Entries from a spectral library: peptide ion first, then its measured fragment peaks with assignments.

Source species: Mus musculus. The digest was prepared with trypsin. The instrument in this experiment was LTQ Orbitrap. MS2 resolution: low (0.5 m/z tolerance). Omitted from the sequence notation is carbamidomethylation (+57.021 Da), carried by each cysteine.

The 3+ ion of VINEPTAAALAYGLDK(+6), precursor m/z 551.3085
268.2	13	y2
434.2	31	b9++
438.3	34	y4
451.1	22	?
477.0	10	?
488.2	10	?
490.6	58	b10++
499.2	10	?
500.1	11	y10++
512.3	10	?
526.2	100	b11++
533.2	24	?
533.9	17	?
539.2	12	?
541.9	39	?
542.8	15	?
589.3	18	?
600.2	14	?
601.3	92	y5
607.6	27	b12++
608.3	10	?
636.1	11	b13++ or b6-H2O
672.2	50	y6
674.4	15	?
688.2	28	?
690.2	25	?
692.5	13	?
720.2	31	y14++
725.2	21	b7
746.8	28	?
766.2	10	?
768.2	14	?
785.4	37	y7
796.2	12	b8
801.5	20	?
856.5	12	y8
866.9	32	?
867.6	22	b9
874.3	42	?
900.3	14	?
Estimated confidence: almost certain, 99%

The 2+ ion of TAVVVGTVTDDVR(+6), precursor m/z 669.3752
280.3	10	?
371.1	29	b4
406.3	9	y7++
450.6	16	?
470.1	22	b5
481.2	18	?
509.3	8	b6-H2O
510.2	16	y4
525.4	8	?
527.0	14	?
537.8	10	?
577.7	11	?
603.9	18	?
610.4	16	?
611.2	39	y5
650.9	21	?
651.8	17	?
660.0	23	precursor-H2O++
660.7	62	?
709.2	18	b8-H2O
710.1	11	?
727.4	8	b8
769.0	12	?
801.4	12	?
811.2	13	y7
828.4	16	b9
858.5	9	?
868.4	100	y8
869.2	8	y8 isotope
899.4	22	?
913.4	9	?
949.4	13	y9-H2O
967.2	28	y9
998.6	12	?
1040.7	13	?
1043.7	9	?
1055.3	10	?
1066.4	22	y10
1097.2	16	?
1157.2	17	?
Estimated confidence: almost certain, 99%